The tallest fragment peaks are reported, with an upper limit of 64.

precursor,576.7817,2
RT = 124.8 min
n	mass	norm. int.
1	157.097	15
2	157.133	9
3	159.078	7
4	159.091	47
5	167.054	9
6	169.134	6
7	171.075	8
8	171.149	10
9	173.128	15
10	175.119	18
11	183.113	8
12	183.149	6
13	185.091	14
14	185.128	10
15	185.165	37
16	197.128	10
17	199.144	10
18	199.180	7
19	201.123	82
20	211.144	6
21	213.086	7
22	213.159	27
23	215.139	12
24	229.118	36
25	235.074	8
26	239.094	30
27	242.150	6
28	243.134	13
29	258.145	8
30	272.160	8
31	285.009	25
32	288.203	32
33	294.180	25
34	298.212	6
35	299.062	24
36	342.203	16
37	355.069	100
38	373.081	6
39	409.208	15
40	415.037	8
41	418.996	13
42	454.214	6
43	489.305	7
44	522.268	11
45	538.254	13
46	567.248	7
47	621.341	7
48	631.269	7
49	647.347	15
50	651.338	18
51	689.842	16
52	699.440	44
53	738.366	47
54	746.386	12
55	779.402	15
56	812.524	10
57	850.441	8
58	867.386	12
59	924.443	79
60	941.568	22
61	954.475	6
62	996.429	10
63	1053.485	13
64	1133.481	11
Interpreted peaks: 294.180: y2+, 409.208: y3+, 538.254: y4+, 651.338: y5+, 738.366: y6+, 924.443: y7+, 1053.485: y8+, 229.118: b2+, 454.214: y7-NH3++, 201.123: a2+, 159.091: immonium W
Proposed sequence: VEWSLEDFK (99%)
Molecular formula: C54H77N11O17 | Error: -0.9 ppm | Backbone bonds with an ion: 7 of 8 | Source protein: Formyltetrahydrofolate deformylase (purU, O67681) | Residues: 49-57 | Organism: Aquifex aeolicus | Residues the ladder does not order: F8-K9

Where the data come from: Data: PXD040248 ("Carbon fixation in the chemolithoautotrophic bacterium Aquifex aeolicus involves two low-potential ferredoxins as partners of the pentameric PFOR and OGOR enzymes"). This one is from Aquifex aeolicus. Digest: trypsin. Spectra were recorded on Q Exactive using HCD fragmentation.